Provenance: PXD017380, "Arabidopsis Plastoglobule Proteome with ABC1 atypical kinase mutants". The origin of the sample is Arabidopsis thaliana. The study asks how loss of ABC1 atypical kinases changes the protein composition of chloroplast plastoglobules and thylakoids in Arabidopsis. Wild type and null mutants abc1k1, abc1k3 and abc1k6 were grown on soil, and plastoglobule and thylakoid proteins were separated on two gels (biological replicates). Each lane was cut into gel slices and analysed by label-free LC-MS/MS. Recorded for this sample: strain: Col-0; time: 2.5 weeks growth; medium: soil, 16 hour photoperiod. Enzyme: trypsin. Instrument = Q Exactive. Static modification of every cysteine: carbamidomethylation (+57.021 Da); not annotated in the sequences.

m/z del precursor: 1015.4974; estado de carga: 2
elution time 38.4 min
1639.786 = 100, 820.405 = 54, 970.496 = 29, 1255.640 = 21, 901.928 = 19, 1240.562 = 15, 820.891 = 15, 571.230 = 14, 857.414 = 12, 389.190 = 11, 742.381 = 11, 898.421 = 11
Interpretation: VQYPGTEGEVLDYGEFVK
Probability correct: 90%
Not ruled out: n/a
Theoretical neutral mass: 2028.9680 Da; Precursor mass error: +6.0 ppm; Explained intensity: 79%; Bond coverage: 6 of 17; Precursor neutral mass: 2028.980 Da
Explained peaks:
1639.786 = 100 "y15", 820.405 = 54 "y15++", 970.496 = 29 "y8", 1255.640 = 21 "y11", 901.928 = 19 "y16++", 1240.562 = 15 "unassigned", 820.891 = 15 "unassigned", 571.230 = 14 "unassigned", 857.414 = 12 "y7", 389.190 = 11 "unassigned", 742.381 = 11 "y6", 898.421 = 11 "unassigned"